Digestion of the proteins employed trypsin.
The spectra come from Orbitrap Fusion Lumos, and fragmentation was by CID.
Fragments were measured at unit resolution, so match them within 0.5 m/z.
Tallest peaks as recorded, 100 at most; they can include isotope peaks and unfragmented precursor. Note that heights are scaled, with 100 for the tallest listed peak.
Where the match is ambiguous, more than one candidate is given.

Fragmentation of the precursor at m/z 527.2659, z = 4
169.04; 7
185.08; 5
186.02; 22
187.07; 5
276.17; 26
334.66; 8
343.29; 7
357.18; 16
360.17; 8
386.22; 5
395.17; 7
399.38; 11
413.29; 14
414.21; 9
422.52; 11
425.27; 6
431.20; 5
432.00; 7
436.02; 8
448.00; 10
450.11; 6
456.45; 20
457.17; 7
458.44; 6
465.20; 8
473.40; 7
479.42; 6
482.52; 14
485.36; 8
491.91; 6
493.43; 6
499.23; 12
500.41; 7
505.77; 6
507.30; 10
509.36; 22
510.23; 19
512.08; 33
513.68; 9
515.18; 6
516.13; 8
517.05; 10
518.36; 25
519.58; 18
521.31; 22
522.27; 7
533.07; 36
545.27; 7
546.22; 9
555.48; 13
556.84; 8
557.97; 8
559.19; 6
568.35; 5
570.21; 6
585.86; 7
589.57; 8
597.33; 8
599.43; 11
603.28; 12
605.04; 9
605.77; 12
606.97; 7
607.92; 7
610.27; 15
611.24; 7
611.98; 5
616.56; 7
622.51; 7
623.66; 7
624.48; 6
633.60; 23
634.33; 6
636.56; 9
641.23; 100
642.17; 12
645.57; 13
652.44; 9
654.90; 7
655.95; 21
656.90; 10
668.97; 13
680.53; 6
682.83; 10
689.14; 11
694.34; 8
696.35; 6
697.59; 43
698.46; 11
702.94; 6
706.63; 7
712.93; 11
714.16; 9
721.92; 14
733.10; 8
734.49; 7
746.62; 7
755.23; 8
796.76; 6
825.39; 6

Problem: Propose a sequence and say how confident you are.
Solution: ANPDM[Oxidation]PAQGVAIEAHLDKGR (0.99)

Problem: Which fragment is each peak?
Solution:
ion	m/z
y3	360.17
y10++	555.48
y11++	605.04
y12++	633.60
y13++	697.59
y18+++	641.23
b2	186.02
b5	545.27
b10++	499.23
b13++	655.95

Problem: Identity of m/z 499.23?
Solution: That's b10++ at m/z 499.23, in other words the first 10 residues (ANPDMPAQGV), charge 2+.